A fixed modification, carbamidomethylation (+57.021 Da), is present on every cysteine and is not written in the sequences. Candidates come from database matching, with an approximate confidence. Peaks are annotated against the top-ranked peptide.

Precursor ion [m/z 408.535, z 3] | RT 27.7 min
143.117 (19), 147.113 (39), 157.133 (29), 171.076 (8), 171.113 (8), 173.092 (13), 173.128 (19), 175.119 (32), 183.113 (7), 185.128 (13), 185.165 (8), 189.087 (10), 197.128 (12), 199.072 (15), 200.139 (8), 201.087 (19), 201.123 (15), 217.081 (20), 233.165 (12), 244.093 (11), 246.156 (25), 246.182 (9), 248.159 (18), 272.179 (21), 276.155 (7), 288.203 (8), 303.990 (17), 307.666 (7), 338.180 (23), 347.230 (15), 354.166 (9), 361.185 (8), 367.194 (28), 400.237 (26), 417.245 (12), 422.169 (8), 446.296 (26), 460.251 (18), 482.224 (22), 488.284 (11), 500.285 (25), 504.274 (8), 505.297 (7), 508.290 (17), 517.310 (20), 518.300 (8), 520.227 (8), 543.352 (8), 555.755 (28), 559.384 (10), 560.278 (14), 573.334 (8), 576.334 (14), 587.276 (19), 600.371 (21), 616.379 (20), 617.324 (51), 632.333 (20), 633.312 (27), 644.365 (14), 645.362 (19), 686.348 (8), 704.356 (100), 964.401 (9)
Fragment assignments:
- 147.113: y1+
- 367.194: y6++
- 555.755: y9++
- 482.224: y8++
- 632.333: y5+
- 233.165: a2+
- 276.155: y2+
- 307.666: y5-H2O++
Call: LFDDTREAEK, 90%
Modifications: none
Molecular formula: C52H82N14O20
Monoisotopic mass: 1222.5830 Da
Share of listed intensity explained: 15%
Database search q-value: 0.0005
Source protein: Rab3 GTPase-activating protein catalytic subunit (RAB3GAP1, A0A3Q1MFP2)
Organism: Bos taurus

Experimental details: Sample origin: Bos taurus. Sample details: material: hypothalamic arcuate nucleus. The sample was digested using trypsin. Instrument: Q Exactive HF (fragmentation by HCD).